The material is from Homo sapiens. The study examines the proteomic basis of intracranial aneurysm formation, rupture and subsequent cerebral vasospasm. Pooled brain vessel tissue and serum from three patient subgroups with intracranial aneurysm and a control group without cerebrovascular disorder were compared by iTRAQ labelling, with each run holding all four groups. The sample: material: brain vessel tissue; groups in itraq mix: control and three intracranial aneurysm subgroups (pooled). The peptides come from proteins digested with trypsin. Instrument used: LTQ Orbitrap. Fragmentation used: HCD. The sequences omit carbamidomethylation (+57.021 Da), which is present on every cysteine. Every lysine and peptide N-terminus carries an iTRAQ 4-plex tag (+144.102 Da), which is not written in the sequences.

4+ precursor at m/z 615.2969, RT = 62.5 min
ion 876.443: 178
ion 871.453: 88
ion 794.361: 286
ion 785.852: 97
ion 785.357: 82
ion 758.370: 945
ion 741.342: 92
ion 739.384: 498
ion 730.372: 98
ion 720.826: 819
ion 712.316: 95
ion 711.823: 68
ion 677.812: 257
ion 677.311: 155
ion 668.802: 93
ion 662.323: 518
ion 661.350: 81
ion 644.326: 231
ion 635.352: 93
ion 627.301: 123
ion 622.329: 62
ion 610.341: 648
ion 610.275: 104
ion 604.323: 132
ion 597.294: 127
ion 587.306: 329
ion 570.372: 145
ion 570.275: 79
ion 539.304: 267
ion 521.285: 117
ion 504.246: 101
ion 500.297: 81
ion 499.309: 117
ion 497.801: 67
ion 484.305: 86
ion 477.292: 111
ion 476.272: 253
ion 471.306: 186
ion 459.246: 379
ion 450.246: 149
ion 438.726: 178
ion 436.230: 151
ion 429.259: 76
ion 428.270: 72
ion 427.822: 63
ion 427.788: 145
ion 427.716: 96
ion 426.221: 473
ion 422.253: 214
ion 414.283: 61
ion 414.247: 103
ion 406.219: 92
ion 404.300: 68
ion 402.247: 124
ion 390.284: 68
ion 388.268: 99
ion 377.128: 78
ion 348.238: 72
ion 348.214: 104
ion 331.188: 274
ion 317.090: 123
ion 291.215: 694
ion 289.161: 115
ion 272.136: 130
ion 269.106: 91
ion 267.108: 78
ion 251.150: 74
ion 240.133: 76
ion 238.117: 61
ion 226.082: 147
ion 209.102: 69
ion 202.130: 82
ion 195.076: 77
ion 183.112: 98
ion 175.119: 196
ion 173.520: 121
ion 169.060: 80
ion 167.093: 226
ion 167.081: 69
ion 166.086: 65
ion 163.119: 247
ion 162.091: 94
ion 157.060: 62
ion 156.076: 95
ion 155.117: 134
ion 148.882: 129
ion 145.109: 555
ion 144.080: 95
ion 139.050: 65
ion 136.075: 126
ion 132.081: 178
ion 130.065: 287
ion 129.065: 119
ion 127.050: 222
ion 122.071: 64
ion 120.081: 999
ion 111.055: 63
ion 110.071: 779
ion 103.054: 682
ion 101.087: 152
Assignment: WQQGNIFSCSVMHEALHNR (0.99)
Modified residues: only the fixed ones | Formula: C103[13C]3H160N33[15N]O30S2 | Monoisotopic mass: 2457.1552 Da | Intensity explained: 54% | Cleavages seen: 17 of 18 | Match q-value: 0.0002 | Species: Homo sapiens | Precursor neutral mass: 2457.158 Da | Order not shown by the fragments: S10-V11
Fragment ions: 120.08 (imm. F), 758.37 (b5+), 720.83 (y12++), 110.07 (imm. H), 610.34 (y5+), 145.11 (whole tag), 739.38 (y6+), 426.22 (y3+), 459.25 (b2+), 587.31 (b3+), 794.36 (y13++), 331.19 (b1+), 539.30 (y4+), 677.81 (y11++ isotope), 644.33 (b4+), 175.12 (y1+), 876.44 (y7+), 438.73 (y7++), 677.31 (y11++), 436.23 (internal-ALHN), 272.14 (y2-NH3+), 597.29 (y10++), 627.30 (b4-NH3+), 289.16 (y2+), 504.25 (y8++), 730.37 (a5+), 785.85 (y13-NH3++), 712.32 (y12-NH3++), 668.80 (y11-NH3++), 741.34 (b5-NH3+), 269.11 (internal-MH), 871.45 (b6+), 785.36 (y13-H2O++), 570.28 (b3-NH3+), 267.11 (internal-HE), 251.15 (internal-LH), 711.82 (y12-H2O++)